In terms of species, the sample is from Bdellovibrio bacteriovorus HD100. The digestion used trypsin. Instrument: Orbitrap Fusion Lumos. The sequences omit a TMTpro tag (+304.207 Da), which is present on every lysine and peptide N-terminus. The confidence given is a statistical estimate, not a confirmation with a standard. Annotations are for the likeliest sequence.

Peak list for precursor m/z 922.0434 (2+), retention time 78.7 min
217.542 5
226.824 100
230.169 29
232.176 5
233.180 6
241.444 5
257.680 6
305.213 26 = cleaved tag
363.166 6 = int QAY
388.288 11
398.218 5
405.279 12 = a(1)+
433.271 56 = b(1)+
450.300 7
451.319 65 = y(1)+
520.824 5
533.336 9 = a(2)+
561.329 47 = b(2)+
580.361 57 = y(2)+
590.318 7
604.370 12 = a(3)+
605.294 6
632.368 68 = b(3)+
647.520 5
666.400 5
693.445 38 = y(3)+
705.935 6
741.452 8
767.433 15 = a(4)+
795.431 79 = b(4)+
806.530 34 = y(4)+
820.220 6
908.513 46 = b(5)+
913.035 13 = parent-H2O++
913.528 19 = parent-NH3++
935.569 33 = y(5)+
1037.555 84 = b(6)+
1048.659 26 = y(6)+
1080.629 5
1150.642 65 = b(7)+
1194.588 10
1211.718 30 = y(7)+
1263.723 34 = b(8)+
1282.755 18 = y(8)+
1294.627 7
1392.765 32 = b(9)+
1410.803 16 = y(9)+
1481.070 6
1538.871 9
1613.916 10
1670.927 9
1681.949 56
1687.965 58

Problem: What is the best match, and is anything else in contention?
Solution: {"QQAYLELIEK": 0.99}

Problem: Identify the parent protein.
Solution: PorV/PorQ family protein (Bd3145, Q6MIL0), residues 104 to 113.

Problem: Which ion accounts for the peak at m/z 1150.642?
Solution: At m/z 1150.642 the ion is b(7)+, which denotes the first 7 residues (QQAYLEL), charge 1+.

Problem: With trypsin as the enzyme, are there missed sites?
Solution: None.